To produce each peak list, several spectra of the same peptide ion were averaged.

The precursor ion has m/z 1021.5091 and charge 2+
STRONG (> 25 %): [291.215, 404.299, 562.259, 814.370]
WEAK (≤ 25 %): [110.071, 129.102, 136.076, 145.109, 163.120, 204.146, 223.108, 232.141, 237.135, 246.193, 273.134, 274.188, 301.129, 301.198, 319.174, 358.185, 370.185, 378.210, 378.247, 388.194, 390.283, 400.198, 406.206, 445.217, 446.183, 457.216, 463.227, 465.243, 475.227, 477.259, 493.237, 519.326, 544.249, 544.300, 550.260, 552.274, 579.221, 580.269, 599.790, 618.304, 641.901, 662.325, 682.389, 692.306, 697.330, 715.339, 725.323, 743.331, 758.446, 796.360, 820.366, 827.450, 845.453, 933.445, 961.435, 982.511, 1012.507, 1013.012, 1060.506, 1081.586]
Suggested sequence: [iTRAQ4plex]-SSSSSYAFVHYYDLK[iTRAQ4plex] [high]
Modified residues: an iTRAQ 4-plex tag on the N-terminus and an iTRAQ 4-plex tag on K15
Calculated mass: 2041.0036 Da
Intensity explained: 79%
Bond coverage: 14 of 14
Annotated peaks: 110.071: imm H; 136.076: imm Y; 145.109: tag ion; 204.146: a1; 232.141: b1; 237.135: internal-VH; 273.134: internal-HY-CO; 274.188: y1-NH3; 291.215: y1; 301.129: internal-HY; 319.174: b2; 378.210: a3; 388.194: b3-H2O; 400.198: internal-VHY; 404.299: y2; 406.206: b3; 465.243: a4; 475.227: b4-H2O; 493.237: b4; 519.326: y3; 552.274: a5; 562.259: b5-H2O; 579.221: internal-HYYD; 580.269: b5; 682.389: y4; 715.339: a6; 725.323: b6-H2O; 743.331: b6; 796.360: b7-H2O; 814.370: b7; 845.453: y5; 933.445: a8; 961.435: b8; 982.511: y6; 1012.507: parent-H2O++; 1013.012: parent-H2O++ isotope; 1060.506: b9; 1081.586: y7

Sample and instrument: The sample derives from Plasmodium falciparum. Frag. method: HCD.